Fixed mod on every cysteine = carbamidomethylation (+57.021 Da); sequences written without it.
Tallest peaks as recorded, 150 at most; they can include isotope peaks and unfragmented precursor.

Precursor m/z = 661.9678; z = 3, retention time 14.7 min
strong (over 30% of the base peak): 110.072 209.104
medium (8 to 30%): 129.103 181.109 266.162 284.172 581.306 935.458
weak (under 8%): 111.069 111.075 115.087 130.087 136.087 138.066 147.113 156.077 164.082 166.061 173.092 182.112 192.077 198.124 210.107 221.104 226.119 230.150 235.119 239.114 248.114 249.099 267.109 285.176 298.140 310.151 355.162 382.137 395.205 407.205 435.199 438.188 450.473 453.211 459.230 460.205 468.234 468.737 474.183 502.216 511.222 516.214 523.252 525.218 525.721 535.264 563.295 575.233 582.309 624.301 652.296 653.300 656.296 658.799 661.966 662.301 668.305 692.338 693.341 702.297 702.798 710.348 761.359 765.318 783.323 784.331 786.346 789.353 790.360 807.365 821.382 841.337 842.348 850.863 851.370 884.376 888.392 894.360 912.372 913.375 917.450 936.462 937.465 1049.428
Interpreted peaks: 110.072 -> immonium H, 111.075 -> immonium H isotope, 129.103 -> y1-H2O, 130.087 -> y1-NH3, 147.113 -> y1, 173.092 -> internal AT, 181.109 -> a2, 182.112 -> a2 isotope, 198.124 -> internal PQ-CO, 209.104 -> b2, 210.107 -> b2 isotope, 226.119 -> internal PQ, 230.150 -> internal TK, 235.119 -> internal HP, 239.114 -> internal EH-CO, 249.099 -> internal EH-H2O, 266.162 -> y2-H2O, 267.109 -> internal EH, 284.172 -> y2, 285.176 -> y2 isotope, 298.140 -> internal EPA, 310.151 -> b3, 355.162 -> internal PQE, 382.137 -> internal N[+0.9840]EH, 395.205 -> y3-H2O, 435.199 -> internal PAEH, 459.230 -> y8-H2O^2+, 460.205 -> internal TKDD, 468.234 -> y8^2+, 468.737 -> y8^2+ isotope, 474.183 -> internal KDDN[+0.9840], 516.214 -> b9-H2O^2+, 523.252 -> internal PQEPA, 525.218 -> b9^2+, 525.721 -> b9^2+ isotope, 535.264 -> b5-H2O, 563.295 -> y5-H2O, 581.306 -> y5, 582.309 -> y5 isotope, 652.296 -> internal PQEPAE, 653.300 -> internal PQEPAE isotope, 656.296 -> parent-NH3^3+, 658.799 -> y11^2+, 661.966 -> parent^3+, 662.301 -> parent^3+ isotope, 668.305 -> b6, 692.338 -> y6-H2O, 693.341 -> y6-H2O isotope, 702.297 -> b12^2+, 702.798 -> b12^2+ isotope, 710.348 -> y6, 765.318 -> b7-H2O, 783.323 -> b7, 784.331 -> b7 isotope, 786.346 -> b14^2+, 821.382 -> y7-NH3, 842.348 -> b15-NH3^2+, 850.863 -> b15^2+, 851.370 -> b15^2+ isotope, 884.376 -> a8, 888.392 -> y15^2+, 894.360 -> b8-H2O, 912.372 -> b8, 913.375 -> b8 isotope, 917.450 -> y8-H2O, 935.458 -> y8, 936.462 -> y8 isotope, 937.465 -> y8 2nd isotope, 1049.428 -> b9
Putative IDs:
1) HATKDDN[+0.9840]EHPQEPAEHK	0.99
Modified residues: deamidation on N7
Chemical formula: C82H122N26O32
Calculated monoisotopic mass: 1982.8718 Da
Mass error: +4.9 ppm
Share of listed intensity explained: 88%
Cleavages seen: 11 of 16
Neutral mass: 1982.882 Da
Residues the ladder does not order: H1-A2, K4-D6, P10-Q11, P13-A14

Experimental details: Material from Equus caballus was analysed. Protein cleavage by trypsin. Instrument: Q Exactive.